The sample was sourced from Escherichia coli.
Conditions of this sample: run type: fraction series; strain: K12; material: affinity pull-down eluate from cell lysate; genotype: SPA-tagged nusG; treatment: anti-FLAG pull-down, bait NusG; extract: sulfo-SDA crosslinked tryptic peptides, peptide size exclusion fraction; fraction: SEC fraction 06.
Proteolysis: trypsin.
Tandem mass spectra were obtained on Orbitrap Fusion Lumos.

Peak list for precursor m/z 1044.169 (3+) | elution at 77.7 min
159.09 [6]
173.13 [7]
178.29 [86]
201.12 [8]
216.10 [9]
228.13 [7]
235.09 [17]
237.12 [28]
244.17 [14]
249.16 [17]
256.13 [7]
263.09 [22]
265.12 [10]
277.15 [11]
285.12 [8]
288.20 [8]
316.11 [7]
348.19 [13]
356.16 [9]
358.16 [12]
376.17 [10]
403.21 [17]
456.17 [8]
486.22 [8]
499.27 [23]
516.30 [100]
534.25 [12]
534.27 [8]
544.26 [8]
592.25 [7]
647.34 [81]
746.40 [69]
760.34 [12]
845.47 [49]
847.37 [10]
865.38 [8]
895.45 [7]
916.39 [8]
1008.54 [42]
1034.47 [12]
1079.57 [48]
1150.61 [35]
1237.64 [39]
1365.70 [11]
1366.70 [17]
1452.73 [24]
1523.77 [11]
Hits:
1. MMLTDSVSSVQIEDAASQSAAYVVMPMRL (prob. 99%)
Modified residues: none | Molecular formula: C132H220N34O45S4 | Theoretical neutral mass: 3129.4855 Da | Explained intensity: 69% | Protein: Beta sliding clamp (dnaN, P0A990) | Position in protein: 338-366 | Organism: Escherichia coli | Stretches of unproven order: T4-D5, S6-S8, S9-A15, P26-M27, R28-L29
Explained peaks:
ion	m/z
y4	516.30
y5	647.34
y6	746.40
y7	845.47
y9	1079.57
y8	1008.54
y11	1237.64
y10	1150.61
y13	1452.73
y4-NH3	499.27
b2	263.09
a2	235.09
y12 isotope	1366.70
b7-H2O	760.34
b3-H2O	358.16
y14	1523.77
y12	1365.70
b8-H2O	847.37
b3	376.17
internal-SQ	216.10
internal-QIED	486.22
b8	865.38
y2	288.20
b5	592.25
internal-VQ	228.13
internal-EDA	316.11